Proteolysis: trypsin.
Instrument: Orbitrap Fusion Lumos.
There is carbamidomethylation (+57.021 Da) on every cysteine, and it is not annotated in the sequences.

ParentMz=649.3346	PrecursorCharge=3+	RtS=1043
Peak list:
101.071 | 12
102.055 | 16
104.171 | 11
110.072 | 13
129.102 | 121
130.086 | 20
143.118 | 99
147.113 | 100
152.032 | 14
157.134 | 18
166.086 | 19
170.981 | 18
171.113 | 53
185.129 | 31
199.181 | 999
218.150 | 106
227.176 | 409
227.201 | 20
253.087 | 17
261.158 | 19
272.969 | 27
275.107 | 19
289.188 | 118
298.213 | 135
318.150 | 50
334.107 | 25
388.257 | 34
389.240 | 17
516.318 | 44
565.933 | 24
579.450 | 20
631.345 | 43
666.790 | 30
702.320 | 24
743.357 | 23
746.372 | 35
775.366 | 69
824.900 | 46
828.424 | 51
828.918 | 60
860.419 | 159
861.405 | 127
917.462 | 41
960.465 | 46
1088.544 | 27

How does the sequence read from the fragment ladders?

The uncharged mass of the precursor at m/z 649.3346 (3+) is 1944.982 Da.

y-ion ladder, read starting at the C-terminus, from H2O plus a proton (19.018):
y1 147.113: +128.095 = K
y2 218.150: +71.037 = A
y3 289.188: +71.038 = A
y4 388.257: +99.069 = V
y5 516.318: +128.061 = Q
y6 631.345: +115.027 = D
y7 746.372: +115.027 = D
y8 861.405: +115.033 = D
y9 960.465: +99.060 = V
Gap between the last y ion and the whole peptide (MH+): 985.52 = a stretch of undetermined residues

b series, N-terminal residue first, counted from a proton (1.007):
b2 227.176: +226.169 = a gap consistent with L/I + L/I
b3 298.213: +71.037 = A

Across the two ladders, b 298.213 to the complement of y 960.465: 688.32 = a stretch of undetermined residues

Putting the steps together: (226.169 Da)A(688.32 Da)VDDDQVAAK. This is not a full sequence.

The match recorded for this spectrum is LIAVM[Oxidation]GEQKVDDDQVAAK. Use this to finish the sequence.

Gap 226.169 -> LI (226.168)
Gap 688.32 -> VM[Oxidation]GEQK (688.321)
Peptide mass: 1944.983 Da (calculated).

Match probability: 0.99
Interpreted peaks: 101.071 Q immonium, 102.055 E immonium, 129.102 y1-H2O, 130.086 y1-NH3, 143.118 internal AV-CO, 147.113 y1, 157.134 internal IA-CO, 171.113 internal AV, 185.129 internal IA, 199.181 a2, 218.150 y2, 227.176 b2, 289.188 y3, 298.213 b3, 318.150 internal AVM[Oxidation], 334.107 internal M[Oxidation]GE, 388.257 y4, 516.318 y5, 631.345 y6, 746.372 y7, 775.366 y14²⁺, 824.900 y15²⁺, 828.424 y16-CH4SO²⁺, 828.918 y16-CH4SO²⁺ M+1, 860.419 y16²⁺, 861.405 y8, 960.465 y9